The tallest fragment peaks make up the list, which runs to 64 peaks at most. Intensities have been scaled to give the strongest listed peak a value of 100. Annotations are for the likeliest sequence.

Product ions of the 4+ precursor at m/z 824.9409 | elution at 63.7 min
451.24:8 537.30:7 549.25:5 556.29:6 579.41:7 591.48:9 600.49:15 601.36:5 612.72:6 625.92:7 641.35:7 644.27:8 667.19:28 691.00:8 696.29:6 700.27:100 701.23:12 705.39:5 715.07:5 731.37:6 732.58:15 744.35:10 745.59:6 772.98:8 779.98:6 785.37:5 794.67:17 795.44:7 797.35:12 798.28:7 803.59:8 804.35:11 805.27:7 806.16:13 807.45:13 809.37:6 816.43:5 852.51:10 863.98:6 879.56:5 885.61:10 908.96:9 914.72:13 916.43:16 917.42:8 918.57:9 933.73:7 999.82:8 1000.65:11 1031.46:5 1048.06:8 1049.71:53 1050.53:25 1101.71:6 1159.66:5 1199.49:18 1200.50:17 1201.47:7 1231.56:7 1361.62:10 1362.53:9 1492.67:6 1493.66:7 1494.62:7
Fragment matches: 556.29 -> y6, 744.35 -> y8 +TS, 916.43 -> y10 +TA, 1199.49 -> y12 +PW, 600.49 -> y12(2+), 731.37 -> y14(2+) +YV, 908.96 -> y17(2+) +EPE, 918.57 -> b10(2+), 1049.71 -> b12(2+) +YV, 700.27 -> b12(3+), 732.58 -> b13(3+) +P, 794.67 -> b14(3+) +W, 885.61 -> b17(3+) +TAT, 914.72 -> b18(3+) +S, 797.35 -> y9-18, 591.48 -> y12-18(2+), 1031.46 -> b6-17, 917.42 -> y10 iso1, 1200.50 -> y12 iso1
Candidate: [TMTpro]-REESLEK[TMTpro]EPEYVPWTATSGPGGIR
ID confidence: firm, 99%
Calculated mass: 3295.7334 Da; Precursor mass error: +0.3 ppm; Matched intensity: 48%; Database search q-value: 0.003; Source protein: Nuclear pore complex protein Nup133 (NUP133, Q8WUM0); Position in protein: 752-775; Taxon: Homo sapiens; Measured neutral mass: 3295.734 Da

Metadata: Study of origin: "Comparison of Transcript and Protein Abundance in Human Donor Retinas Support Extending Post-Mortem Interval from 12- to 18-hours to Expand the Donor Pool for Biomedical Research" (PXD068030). This sample is of Homo sapiens origin. Conditions of this sample: material: retina (macular punch inferior to fovea); mixed in multiplex: post-mortem interval 12 h and 18 h, 7 donors; fraction: high pH fraction 22% acetonitrile. Digestion was done with trypsin. Spectra from Orbitrap Eclipse, fragmentation method CID. MS2 resolution: low (0.5 m/z tolerance).